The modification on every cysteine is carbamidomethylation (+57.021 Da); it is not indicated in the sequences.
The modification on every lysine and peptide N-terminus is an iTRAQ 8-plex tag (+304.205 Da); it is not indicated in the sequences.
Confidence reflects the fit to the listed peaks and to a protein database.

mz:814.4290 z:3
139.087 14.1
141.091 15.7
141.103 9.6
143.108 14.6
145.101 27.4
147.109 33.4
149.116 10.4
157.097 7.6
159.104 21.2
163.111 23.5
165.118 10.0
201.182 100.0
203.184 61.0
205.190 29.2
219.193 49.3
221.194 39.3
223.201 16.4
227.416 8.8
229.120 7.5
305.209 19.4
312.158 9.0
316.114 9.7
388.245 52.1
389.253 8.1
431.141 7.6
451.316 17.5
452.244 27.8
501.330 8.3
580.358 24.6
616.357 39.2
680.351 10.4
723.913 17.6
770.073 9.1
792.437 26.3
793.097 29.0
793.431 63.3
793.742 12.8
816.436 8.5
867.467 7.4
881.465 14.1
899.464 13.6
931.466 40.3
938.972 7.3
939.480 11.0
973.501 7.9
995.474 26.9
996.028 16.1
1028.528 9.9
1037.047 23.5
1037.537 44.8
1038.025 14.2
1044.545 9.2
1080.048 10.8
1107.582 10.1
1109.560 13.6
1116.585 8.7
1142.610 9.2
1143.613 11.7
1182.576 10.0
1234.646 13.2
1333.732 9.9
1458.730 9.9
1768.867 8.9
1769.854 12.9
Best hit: M(+15.99)LDAEDIVNTARPDEK (confident, 99%)
Formula: C89[13C]14H173N27[15N]2O36S
Monoisotopic mass: 2440.2729 Da
Observed mass: 2440.265 Da
Stretches of unproven order: A4-D6, N9-R12, P13-D14
Explained peaks:
139.087 14.1 (unassigned)
141.091 15.7 (unassigned)
141.103 9.6 (unassigned)
143.108 14.6 (unassigned)
145.101 27.4 (unassigned)
147.109 33.4 (unassigned)
149.116 10.4 (unassigned)
157.097 7.6 (unassigned)
159.104 21.2 (unassigned)
163.111 23.5 (unassigned)
165.118 10.0 (unassigned)
201.182 100.0 (unassigned)
203.184 61.0 (unassigned)
205.190 29.2 (unassigned)
219.193 49.3 (unassigned)
221.194 39.3 (unassigned)
223.201 16.4 (unassigned)
227.416 8.8 (unassigned)
229.120 7.5 (unassigned)
305.209 19.4 (tag ion)
312.158 9.0 (unassigned)
316.114 9.7 (unassigned)
388.245 52.1 (unassigned)
389.253 8.1 (unassigned)
431.141 7.6 (unassigned)
451.316 17.5 (y(1))
452.244 27.8 (b(1))
501.330 8.3 (b(2)-64)
580.358 24.6 (y(2))
616.357 39.2 (b(3)-64)
680.351 10.4 (b(3))
723.913 17.6 (y(10)(2+))
770.073 9.1 (unassigned)
792.437 26.3 (y(4))
793.097 29.0 (p-64(3+))
793.431 63.3 (p-64(3+) 13C)
793.742 12.8 (unassigned)
816.436 8.5 (b(12)-18(2+))
867.467 7.4 (unassigned)
881.465 14.1 (y(13)(2+))
899.464 13.6 (unassigned)
931.466 40.3 (b(14)(2+))
938.972 7.3 (y(14)(2+))
939.480 11.0 (y(14)(2+) 13C)
973.501 7.9 (unassigned)
995.474 26.9 (b(6))
996.028 16.1 (unassigned)
1028.528 9.9 (unassigned)
1037.047 23.5 (unassigned)
1037.537 44.8 (unassigned)
1038.025 14.2 (unassigned)
1044.545 9.2 (b(7)-64)
1080.048 10.8 (unassigned)
1107.582 10.1 (unassigned)
1109.560 13.6 (unassigned)
1116.585 8.7 (unassigned)
1142.610 9.2 (unassigned)
1143.613 11.7 (b(8)-64)
1182.576 10.0 (unassigned)
1234.646 13.2 (y(8))
1333.732 9.9 (y(9))
1458.730 9.9 (unassigned)
1768.867 8.9 (unassigned)
1769.854 12.9 (unassigned)

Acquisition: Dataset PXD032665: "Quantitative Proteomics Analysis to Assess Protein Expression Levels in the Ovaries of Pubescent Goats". The sample derives from Capra hircus. Sample details: strain: Anhui white goat; material: ovary; itraq mix: prepubertal and pubertal ovaries. The enzyme used for digestion was trypsin. MS used: Q Exactive HF.